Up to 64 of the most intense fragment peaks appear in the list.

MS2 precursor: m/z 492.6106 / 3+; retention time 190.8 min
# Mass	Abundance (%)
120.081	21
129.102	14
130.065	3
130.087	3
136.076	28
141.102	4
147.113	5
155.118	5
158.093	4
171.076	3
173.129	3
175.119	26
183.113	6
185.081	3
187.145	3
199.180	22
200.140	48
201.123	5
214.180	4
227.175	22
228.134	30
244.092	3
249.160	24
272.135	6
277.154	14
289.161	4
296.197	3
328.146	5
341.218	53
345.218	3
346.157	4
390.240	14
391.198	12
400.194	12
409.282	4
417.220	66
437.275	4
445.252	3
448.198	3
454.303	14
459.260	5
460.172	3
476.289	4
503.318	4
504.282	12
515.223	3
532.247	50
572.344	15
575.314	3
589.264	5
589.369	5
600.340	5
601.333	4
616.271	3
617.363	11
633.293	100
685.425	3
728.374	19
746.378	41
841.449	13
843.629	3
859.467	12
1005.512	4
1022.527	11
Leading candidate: NLILYLLTDQNR
ID confidence: almost certain
Other possibilities: none close
Mods: none; Chemical formula: C66H110N18O20; Calculated monoisotopic mass: 1474.8144 Da; Explained intensity: 79%; Residues the ladder does not order: N1-L2
Ion assignments: y5 at 633.293 | y3 at 417.220 | b3 at 341.218 | y4 at 532.247 | a2 at 200.140 | y6 at 746.378 | b2 at 228.134 | imm Y at 136.076 | y1 at 175.119 | LY-CO internal at 249.160 | LI-CO internal at 199.180 | LI internal at 227.175 | y6-H2O at 728.374 | LY internal at 277.154 | b4 at 454.303 | ILY internal at 390.240 | y7-H2O at 841.449 | y3-NH3 at 400.194 | y7 at 859.467 | b5 at 617.363 | y8 at 1022.527 | y2-NH3 at 272.135 | b5-NH3 at 600.340 | a5 at 589.369 | y2 at 289.161 | b4-NH3 at 437.275 | y1-NH3 at 158.093 | y4-NH3 at 515.223 | DQ internal at 244.092 | y5-NH3 at 616.271

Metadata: Sample source (organism): Homo sapiens. Method-development study that tests isoelectric focusing of peptides on immobilized pH gradient (IPG) strips as a first fractionation dimension for deep shotgun proteomics of HEK293 cells. Different strip types, strip cutting schemes (e.g. 6 versus 24 pieces), peptide loads (25 µg, 250 µg, 1 mg) and elution steps were compared, with unfractionated digests as reference. The sample: run type: fraction series; strain: HEK293; material: cells; dose: 250 µg peptide; fraction: 04. The enzyme used for digestion was trypsin. Ion dissociation was performed by HCD.